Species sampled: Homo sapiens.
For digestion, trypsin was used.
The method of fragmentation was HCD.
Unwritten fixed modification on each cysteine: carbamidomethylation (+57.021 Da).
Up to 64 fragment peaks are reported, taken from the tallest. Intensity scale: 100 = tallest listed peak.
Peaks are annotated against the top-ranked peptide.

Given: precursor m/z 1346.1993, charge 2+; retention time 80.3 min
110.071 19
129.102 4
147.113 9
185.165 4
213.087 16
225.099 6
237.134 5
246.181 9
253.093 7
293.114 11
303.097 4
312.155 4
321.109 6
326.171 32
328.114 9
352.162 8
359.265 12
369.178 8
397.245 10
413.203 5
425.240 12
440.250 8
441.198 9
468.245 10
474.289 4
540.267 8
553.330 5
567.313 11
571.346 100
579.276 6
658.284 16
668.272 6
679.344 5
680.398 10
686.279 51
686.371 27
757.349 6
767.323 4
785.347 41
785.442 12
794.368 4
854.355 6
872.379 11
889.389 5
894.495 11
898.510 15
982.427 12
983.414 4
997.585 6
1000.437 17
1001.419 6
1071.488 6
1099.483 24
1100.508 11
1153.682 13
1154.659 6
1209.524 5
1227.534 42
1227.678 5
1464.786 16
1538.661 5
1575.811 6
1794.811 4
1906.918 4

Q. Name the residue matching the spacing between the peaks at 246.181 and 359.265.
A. The distance between the peaks is 113.084, which fits the residue mass of leucine or isoleucine (L/I), 113.084.

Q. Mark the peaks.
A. 147.113 y1 +K, 246.181 y2 +V, 359.265 y3 +L, 474.289 y4 +D, 571.346 y5 +P, 686.371 y6 +D, 785.442 y7 +V, 997.585 y9 +VL, 1153.682 y11 +GV, 321.109 b2 +(ac)-DY, 686.279 b5 +IDH, 785.347 b6 +V, 872.379 b7 +S, 1000.437 b8 +Q, 129.102 y1-H2O, 553.330 y5-H2O, 303.097 b2-H2O, 668.272 b5-H2O, 982.427 b8-H2O, 983.414 b8-NH3, 293.114 a2, 658.284 a5, 757.349 a6, 213.087 internal DP, 225.099 internal DH-CO, 237.134 internal HV, 253.093 internal DH, 312.155 internal PVD, 326.171 internal PDL, 328.114 internal DPD, 352.162 internal DHV, 369.178 internal PVDG, 425.240 internal LVDP, 441.198 internal DPDL, 468.245 internal PVDGV, 567.313 internal PVDGVV, 110.071 H immonium

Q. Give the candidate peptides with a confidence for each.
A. (ac)-DYIDHVSQVQPVDGVVLVDPDLVK
How sure: secure, 99%
Other candidates: n/a

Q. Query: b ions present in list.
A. b2, b5, b6, b7 and b8.

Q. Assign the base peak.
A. You are looking at y5 at m/z 571.346, which corresponds to the last 5 residues (PDLVK), charge 1+.